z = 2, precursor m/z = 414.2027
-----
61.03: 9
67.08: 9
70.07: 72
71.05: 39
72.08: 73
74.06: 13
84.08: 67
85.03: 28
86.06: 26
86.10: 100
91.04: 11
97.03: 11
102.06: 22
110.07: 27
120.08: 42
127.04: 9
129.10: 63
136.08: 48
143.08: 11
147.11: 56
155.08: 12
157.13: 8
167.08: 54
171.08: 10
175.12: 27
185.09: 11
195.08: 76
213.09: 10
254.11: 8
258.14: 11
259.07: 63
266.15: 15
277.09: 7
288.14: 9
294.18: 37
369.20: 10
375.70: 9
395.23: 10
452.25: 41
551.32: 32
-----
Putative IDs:
1. EM[+15.9949]VGTFK | almost certain
Elemental formula: C36H58N8O12S
Precursor mass error: +1.6 ppm
Share of listed intensity explained: 46%
Neutral mass: 826.391 Da
Order not shown by the fragments: E1-M2
Ion assignments:
- 72.08: V immonium
- 74.06: T immonium
- 84.08: K-17 immonium
- 102.06: a1
- 120.08: F immonium
- 129.10: y1-18
- 147.11: y1
- 213.09: b2-64
- 258.14: int. VGT
- 259.07: b2-18
- 277.09: b2
- 294.18: y2
- 395.23: y3
- 452.25: y4
- 551.32: y5

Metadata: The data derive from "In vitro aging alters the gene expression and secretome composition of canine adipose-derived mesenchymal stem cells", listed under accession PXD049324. The sample originates from Canis lupus familiaris. Sample conditions: strain: adipose-derived mesenchymal stem cells; material: secretome (conditioned culture medium); health: healthy donor; medium: serum-free DMEM low glucose, 48 h; extract: TCA/deoxycholate protein precipitation, trypsin digest. Cleaved with trypsin. Spectra were acquired on Q Exactive Plus.